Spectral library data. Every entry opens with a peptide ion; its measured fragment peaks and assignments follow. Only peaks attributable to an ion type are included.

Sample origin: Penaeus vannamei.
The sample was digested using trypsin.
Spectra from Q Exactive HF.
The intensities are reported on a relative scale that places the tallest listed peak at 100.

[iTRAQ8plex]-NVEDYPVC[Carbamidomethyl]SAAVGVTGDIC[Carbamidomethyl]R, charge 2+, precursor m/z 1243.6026
136.075	4	Imm-Y
175.119	26	y1
318.121	7	y2-NH3
335.147	7	y2
391.259	7	a1
419.253	81	b1
448.233	46	y3
490.326	21	a2
518.321	28	b2
619.369	5	a3
620.277	9	y5
647.364	27	b3
721.328	13	y6
745.366	5	b4-NH3
762.391	100	b4
877.419	28	y8
897.466	13	a5
925.456	39	b5
976.487	10	y9
1047.525	11	y10
1118.550	8	y11
1121.583	7	b7
1205.594	10	y12
1234.600	5	precursor-H2O(2+)
1365.620	12	y13
1510.702	5	b11
1561.748	44	y15
1724.812	35	y16
1839.851	9	y17
1968.890	8	y18
2067.946	5	y19
Match confidence: 99%

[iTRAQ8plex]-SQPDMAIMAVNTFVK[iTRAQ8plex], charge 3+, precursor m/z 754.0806
104.053	45	Imm-M
203.083	11	MA internal
216.097	14	NT internal
245.129	15	IM internal
305.210	27	cleaved tag
451.315	100	y1
502.294	10	b2-H2O
520.299	43	b2
550.383	62	y2
697.450	27	y3
732.373	35	b4
798.497	15	y4
863.417	18	b5
895.511	8	y5-NH3
906.456	10	a6
912.537	23	y5
934.457	95	b6
1047.540	55	b7
1065.618	9	y7-NH3
1178.587	16	b8
1249.620	17	b9
Match confidence: 99%

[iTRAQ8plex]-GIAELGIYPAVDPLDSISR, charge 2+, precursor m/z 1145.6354
136.075	2	Imm-Y
175.119	8	y1
211.143	1	PL internal
245.124	3	y2-NH3
262.151	2	y2
305.210	4	cleaved tag
326.170	4	DPL internal
362.231	34	b1
375.235	1	y3
383.192	4	PAVD internal
413.201	3	PLDS internal
444.255	2	y4-H2O
447.320	15	a2
462.266	42	y4
475.315	27	b2
518.357	2	a3
546.352	18	b3
560.269	1	y5-NH3
577.293	3	y5
647.405	5	a4
675.395	29	b4
769.418	4	y7-H2O
770.408	4	y7-NH3
787.430	100	y7
845.501	24	b6
902.462	3	y8
930.591	5	a7
958.585	18	b7
1093.655	2	a8
1121.647	12	b8
1169.615	14	y11
1332.679	8	y12
1445.756	2	y13
1502.786	7	y14
1615.864	4	y15
1744.923	2	y16
1815.953	3	y17
Match confidence: 99%